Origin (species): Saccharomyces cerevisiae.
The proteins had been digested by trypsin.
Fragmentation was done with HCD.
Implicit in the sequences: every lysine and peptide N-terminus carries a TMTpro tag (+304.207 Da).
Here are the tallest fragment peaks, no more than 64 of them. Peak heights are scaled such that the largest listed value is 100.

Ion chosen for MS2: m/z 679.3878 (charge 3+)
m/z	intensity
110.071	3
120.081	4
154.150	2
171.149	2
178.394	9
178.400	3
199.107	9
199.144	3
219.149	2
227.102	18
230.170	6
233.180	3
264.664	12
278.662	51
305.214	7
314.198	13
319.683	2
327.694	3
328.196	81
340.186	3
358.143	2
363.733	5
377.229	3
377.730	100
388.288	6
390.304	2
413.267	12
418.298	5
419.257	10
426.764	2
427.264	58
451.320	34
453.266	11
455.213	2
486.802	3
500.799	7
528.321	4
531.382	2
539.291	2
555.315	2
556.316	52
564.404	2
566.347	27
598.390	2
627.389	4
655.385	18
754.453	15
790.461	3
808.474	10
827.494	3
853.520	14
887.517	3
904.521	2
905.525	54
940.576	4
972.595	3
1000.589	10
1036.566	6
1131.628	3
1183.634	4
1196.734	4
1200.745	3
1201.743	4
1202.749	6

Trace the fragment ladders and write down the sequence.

The precursor is at m/z 679.3878, its charge is 3+, and its neutral mass is 2035.142 Da.

The y ladder begins at 19.018 (water plus a proton) and is read from the C-terminus:
y1 451.320: +432.302 = K(+304.21)
y2 566.347: +115.027 = D
y4 808.474: +242.127 = tentatively E + L/I, order unknown
y5 905.525: +97.051 = P
y6 1036.566: +131.041 = M
y7 1183.634: +147.068 = F
End of the y ladder to MH+: 852.51 = an unread stretch

b series, read from the N-terminus, beginning at a proton (1.007):
b1 419.257: +418.250 = N with the terminal +304.21
b2 556.316: +137.059 = H
b3 655.385: +99.069 = V
b4 754.453: +99.068 = V
b5 853.520: +99.067 = V
b6 1000.589: +147.069 = F
b7 1131.628: +131.039 = M

Sequence with mass gaps: NHVVVFMP[242.127 Da]DK.

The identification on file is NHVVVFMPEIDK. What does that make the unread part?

242.127 = EI (calculated 242.127)
Total: 2035.142 Da calculated, 2035.142 Da from the precursor.

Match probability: 99%
Labelled peaks: imm. H (110.071), imm. F (120.081), int. VV-CO (171.149), int. PE-CO (199.107), int. VV (199.144), int. PE (227.102), b2^2 (278.662), tag ion (305.214), b3-NH3^2 (319.683), b3^2 (328.196), int. PEI (340.186), int. MPE (358.143), b4^2 (377.730), b1 (419.257), b5^2 (427.264), y1 (451.320), y5^2 (453.266), int. PEID (455.213), b6^2 (500.799), a2 (528.321), b2-NH3 (539.291), b2 (556.316), y2 (566.347), a3 (627.389), b3 (655.385), b4 (754.453), y4-H2O (790.461), y4 (808.474), b5 (853.520), y5-H2O (887.517), y5 (905.525), a6 (972.595), b6 (1000.589), y6 (1036.566), b7 (1131.628), y7 (1183.634)